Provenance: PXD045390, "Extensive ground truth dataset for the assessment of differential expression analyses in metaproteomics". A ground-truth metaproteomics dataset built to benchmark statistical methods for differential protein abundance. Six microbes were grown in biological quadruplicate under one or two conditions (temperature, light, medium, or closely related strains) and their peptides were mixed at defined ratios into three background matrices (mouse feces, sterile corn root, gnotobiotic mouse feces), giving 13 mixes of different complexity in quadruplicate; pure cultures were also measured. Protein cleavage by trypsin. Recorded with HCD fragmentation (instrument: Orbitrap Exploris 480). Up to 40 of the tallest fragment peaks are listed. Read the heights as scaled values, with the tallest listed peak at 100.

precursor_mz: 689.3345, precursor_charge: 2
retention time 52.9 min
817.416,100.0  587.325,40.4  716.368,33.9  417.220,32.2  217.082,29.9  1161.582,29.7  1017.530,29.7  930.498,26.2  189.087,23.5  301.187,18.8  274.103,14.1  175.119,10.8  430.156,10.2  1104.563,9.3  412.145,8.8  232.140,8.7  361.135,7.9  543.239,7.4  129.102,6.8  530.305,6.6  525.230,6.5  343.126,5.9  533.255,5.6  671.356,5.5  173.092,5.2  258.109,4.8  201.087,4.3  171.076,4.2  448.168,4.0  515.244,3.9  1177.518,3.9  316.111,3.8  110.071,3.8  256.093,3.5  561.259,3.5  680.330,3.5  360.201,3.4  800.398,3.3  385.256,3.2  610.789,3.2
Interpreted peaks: y1 at 175.119, a2 at 189.087, b2 at 217.082, y2 at 232.140, b3-H2O at 256.093, b3 at 274.103, b4-H2O at 343.126, y3 at 360.201, b4 at 361.135, y4 at 417.220, b5-H2O at 430.156, b5 at 448.168, y5 at 530.305, b6-H2O at 543.239, y6 at 587.325, prec-H2O²⁺ at 680.330, y7 at 716.368, y8 at 817.416, y9 at 930.498, y10 at 1017.530, y11 at 1104.563, y12 at 1161.582
Sequence: SEGSSITEGIGQGR
Probability correct: 0.99
Monoisotopic mass: 1376.6532 Da | Mass error: +0.9 ppm | Explained intensity: 82% | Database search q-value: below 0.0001